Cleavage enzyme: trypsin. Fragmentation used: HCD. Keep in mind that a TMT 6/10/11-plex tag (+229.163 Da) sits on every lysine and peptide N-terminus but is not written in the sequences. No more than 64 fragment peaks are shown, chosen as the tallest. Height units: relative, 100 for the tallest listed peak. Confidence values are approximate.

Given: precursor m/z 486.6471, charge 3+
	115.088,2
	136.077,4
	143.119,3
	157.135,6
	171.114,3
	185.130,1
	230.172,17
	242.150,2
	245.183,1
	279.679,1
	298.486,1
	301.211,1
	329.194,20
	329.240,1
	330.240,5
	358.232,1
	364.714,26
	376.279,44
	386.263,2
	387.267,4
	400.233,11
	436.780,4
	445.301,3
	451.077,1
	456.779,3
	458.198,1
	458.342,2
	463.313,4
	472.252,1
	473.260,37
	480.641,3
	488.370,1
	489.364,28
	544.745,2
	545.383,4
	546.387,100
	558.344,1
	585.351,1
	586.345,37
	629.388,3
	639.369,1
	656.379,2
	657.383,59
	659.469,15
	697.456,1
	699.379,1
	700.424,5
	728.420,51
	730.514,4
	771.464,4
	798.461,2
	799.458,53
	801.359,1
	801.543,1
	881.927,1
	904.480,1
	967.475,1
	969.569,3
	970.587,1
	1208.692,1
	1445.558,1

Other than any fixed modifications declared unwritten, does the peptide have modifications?
Modifications to report: none.

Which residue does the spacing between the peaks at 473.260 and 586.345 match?
A difference of 113.085 is observed; it matches leucine or isoleucine (L/I), residue mass 113.084.

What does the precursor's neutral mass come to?
1456.919 Da. Working: subtract the proton mass 1.00728 from the m/z, then multiply by 3.

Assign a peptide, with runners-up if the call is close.
#1 AGDIAAAIGLK: 0.99

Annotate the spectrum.
m/z 376.279: y1
m/z 489.364: y2
m/z 245.183: y2^2
m/z 546.387: y3
m/z 659.469: y4
m/z 330.240: y4^2
m/z 730.514: y5
m/z 801.543: y6
m/z 301.211: b1
m/z 358.232: b2
m/z 473.260: b3
m/z 586.345: b4
m/z 657.383: b5
m/z 728.420: b6
m/z 799.458: b7
m/z 969.569: b9
m/z 639.369: b5-H2O
m/z 629.388: a5
m/z 700.424: a6
m/z 771.464: a7
m/z 480.641: prec-H2O^3
m/z 143.119: IG-CO internal
m/z 157.135: IA-CO internal
m/z 171.114: IG internal
m/z 185.130: IA internal
m/z 242.150: AIG internal
m/z 230.172: intact tag

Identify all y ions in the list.
y1, y2, y3, y4, y5 and y6.

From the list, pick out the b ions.
b1, b2, b3, b4, b5, b6, b7 and b9.

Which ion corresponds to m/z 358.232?
m/z 358.232 = b2; the first 2 residues (AG), charge 1+.